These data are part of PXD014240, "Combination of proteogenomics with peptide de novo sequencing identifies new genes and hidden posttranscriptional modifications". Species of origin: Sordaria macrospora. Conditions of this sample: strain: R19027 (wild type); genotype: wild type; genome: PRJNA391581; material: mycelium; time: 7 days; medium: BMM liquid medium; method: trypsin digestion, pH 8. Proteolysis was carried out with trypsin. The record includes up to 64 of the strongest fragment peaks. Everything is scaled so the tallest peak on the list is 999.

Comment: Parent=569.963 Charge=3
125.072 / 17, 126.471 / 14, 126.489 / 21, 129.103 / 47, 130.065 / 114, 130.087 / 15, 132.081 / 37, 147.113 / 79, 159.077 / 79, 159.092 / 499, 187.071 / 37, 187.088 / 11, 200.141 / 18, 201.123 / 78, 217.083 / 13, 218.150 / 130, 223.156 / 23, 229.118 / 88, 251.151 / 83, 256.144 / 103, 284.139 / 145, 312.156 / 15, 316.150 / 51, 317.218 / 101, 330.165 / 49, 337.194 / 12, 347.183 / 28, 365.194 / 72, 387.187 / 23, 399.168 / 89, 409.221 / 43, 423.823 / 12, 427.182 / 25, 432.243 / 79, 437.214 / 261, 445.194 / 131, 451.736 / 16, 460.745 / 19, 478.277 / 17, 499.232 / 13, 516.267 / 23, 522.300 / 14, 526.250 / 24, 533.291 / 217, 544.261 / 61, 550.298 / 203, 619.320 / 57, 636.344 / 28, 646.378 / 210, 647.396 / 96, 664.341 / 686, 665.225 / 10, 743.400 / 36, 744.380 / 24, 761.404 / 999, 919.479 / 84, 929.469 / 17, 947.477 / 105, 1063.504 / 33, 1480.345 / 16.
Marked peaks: 147.11: y1 +K, 218.15: y2 +A, 317.22: y3 +V, 432.24: y4 +D, 533.29: y5 +T, 646.38: y6 +L, 636.34: y11 2+, 187.07: b2 +DA, 437.21: b4 +IH, 550.30: b5 +I, 664.34: b6 +N, 761.40: b7 +P, 947.48: b8 +W, 129.10: y1-H2O, 130.09: y1-NH3, 200.14: y2-H2O, 201.12: y2-NH3, 516.27: y5-NH3, 743.40: y7-H2O, 744.38: b7-NH3, 929.47: b8-H2O, 159.08: a2, 409.22: a4, 522.30: a5, 919.48: a8, 217.08: internal TD, 223.16: internal IH-CO, 229.12: internal DL, 251.15: internal IH, 256.14: internal PW-CO, 284.14: internal PW, 312.16: internal DLT-H2O, 316.15: internal TDV, 330.17: internal DLT, 365.19: internal HIN, 387.19: internal TDVA, 399.17: internal PWD, 445.19: internal DLTD, 478.28: internal IHIN, 159.09: immonium W
Best match: DAIHINPWDLTDVAK
Certainty: 0.99
Modifications: none; Elemental formula: C77H118N20O24; Calculated monoisotopic mass: 1706.8628 Da; Backbone bonds with an ion: 12 of 14; From protein: Trehalose-6-phosphate phosphatase (SMACR_07606, A0A8S9A197); Species: Sordaria macrospora; Order not fixed by the main ion series: D1-A2, I3-H4